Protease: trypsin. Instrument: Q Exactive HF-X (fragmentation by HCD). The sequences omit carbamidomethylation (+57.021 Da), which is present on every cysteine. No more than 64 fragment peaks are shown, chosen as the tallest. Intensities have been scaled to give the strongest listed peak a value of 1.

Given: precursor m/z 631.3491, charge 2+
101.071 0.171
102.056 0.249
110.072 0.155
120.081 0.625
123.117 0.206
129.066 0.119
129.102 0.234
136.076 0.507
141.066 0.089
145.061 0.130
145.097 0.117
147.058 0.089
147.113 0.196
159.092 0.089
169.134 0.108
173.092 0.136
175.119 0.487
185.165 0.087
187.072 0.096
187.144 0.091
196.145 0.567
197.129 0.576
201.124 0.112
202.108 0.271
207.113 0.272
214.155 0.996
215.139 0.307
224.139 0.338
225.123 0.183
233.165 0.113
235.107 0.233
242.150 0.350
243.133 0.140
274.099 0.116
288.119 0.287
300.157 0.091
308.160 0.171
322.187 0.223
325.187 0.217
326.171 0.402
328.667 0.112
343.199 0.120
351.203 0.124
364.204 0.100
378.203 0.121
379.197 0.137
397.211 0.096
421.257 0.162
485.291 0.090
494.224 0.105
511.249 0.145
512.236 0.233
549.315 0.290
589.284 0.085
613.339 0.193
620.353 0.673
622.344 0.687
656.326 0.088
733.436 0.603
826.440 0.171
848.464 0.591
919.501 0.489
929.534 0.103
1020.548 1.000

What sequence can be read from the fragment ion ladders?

In neutral form, the 2+ precursor at m/z 631.3491 has a mass of 1260.684 Da.

The y series goes from the C-terminus, and its starting value is water plus a proton (19.018):
y1 175.119: +156.101 = R
y2 322.187: +147.068 = F
y3 421.257: +99.070 = V
y4 549.315: +128.058 = Q
y5 620.353: +71.038 = A
y6 733.436: +113.083 = L/I
y7 848.464: +115.028 = D
y8 919.501: +71.037 = A
y9 1020.548: +101.047 = T
Last y -> MH+ (whole peptide): 241.14 = maybe L/I + Q; order not shown

b-ion ladder, read starting at the N-terminus, from a single proton (1.007):
b2 242.150: +241.143 = maybe L/I + Q; order not shown
b3 343.199: +101.049 = T

So far the sequence reads (241.143 Da)TADLAQVFR, with masses in place of the unread parts. Each L may be isoleucine.

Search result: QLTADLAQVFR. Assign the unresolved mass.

241.143 = QL (calculated 241.143)
The whole peptide comes to 1260.683 Da, against 1260.684 measured.

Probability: 99%
Fragment matches:
  1020.548 y(9)
  214.155 a(2)
  622.344 precursor-H2O²⁺
  620.353 y(5)
  120.081 imm(F)
  733.436 y(6)
  848.464 y(7)
  197.129 int LT-H2O
  919.501 y(8)
  175.119 y(1)
  326.171 b(3)-NH3
  242.150 b(2)
  224.139 b(2)-H2O
  215.139 int LT
  549.315 y(4)
  288.119 int TAD
  512.236 b(5)-NH3
  322.187 y(2)
  325.187 b(3)-H2O
  225.123 b(2)-NH3
  101.071 a(1)
  421.257 y(3)
  511.249 b(5)-H2O
  173.092 int TA
  343.199 b(3)
  145.097 int TA-CO
  187.072 int AD
  397.211 b(4)-NH3
  300.157 int ADL
  187.144 int LT-CO